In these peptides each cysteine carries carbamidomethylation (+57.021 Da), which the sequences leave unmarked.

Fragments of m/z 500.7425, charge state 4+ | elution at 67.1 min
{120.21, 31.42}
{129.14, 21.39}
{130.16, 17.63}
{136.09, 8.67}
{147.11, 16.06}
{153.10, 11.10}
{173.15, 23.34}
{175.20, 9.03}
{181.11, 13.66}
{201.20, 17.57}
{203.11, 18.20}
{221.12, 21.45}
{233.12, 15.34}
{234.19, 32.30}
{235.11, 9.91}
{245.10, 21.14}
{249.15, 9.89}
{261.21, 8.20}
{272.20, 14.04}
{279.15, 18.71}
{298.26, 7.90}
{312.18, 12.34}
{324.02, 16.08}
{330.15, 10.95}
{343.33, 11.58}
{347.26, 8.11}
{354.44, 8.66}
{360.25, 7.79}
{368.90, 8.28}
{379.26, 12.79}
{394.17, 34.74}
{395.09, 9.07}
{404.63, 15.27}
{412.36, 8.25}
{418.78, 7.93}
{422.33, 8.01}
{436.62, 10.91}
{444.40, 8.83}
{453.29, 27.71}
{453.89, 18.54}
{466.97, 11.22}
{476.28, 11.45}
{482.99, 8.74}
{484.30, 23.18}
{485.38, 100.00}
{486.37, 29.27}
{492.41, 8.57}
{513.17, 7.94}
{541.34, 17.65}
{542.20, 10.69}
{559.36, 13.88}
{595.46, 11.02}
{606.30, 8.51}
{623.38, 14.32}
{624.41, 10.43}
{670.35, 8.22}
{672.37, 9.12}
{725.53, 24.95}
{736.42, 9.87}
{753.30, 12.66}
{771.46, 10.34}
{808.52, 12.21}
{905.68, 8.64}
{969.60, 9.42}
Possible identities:
1. MM[Oxidation]DFETFLPM[Oxidation]LQHISK [likely, 70%]
2. M[Oxidation]MDFETFLPM[Oxidation]LQHISK [long shot, 30%]
The peaks do not settle the modification site.
Ions assigned, assuming the first:
120.21: F immonium
129.14: y1-H2O
147.11: y1
234.19: y2
279.15: b2
347.26: y3
394.17: b3
395.09: b3 iso1
484.30: y4
485.38: y8²⁺
513.17: a4
670.35: b5
725.53: y6
753.30: b6-H2O
969.60: y8

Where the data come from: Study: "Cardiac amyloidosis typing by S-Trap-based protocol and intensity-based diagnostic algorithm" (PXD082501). Sample source (organism): Homo sapiens. Sample details: material: endomyocardial biopsy, amyloid-rich microdissected area; clinical group: cardiac amyloidosis; extract: S-Trap tryptic digest. Proteins were subjected to digestion with trypsin. Setup: Orbitrap Fusion, HCD. Fragment m/z values are accurate only to about 0.5.